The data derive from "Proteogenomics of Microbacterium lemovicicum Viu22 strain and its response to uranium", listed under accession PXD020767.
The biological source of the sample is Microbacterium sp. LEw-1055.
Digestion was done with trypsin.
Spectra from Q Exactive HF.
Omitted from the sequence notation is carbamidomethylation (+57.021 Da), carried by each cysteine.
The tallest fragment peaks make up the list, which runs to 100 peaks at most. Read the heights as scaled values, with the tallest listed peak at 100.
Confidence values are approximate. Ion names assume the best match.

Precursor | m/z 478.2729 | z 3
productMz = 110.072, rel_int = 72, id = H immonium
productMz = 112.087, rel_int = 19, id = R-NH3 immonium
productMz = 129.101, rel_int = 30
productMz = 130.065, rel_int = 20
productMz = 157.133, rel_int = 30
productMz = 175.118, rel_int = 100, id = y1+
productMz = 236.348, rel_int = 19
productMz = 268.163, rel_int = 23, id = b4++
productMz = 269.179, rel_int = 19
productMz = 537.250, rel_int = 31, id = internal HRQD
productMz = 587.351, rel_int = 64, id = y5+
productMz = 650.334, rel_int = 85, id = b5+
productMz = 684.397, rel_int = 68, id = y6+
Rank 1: LHRQDVPGLLER - 90%
Calculated mass: 1431.7946 Da; Backbone bonds with an ion: 5 of 11; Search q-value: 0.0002; Precursor neutral mass: 1431.797 Da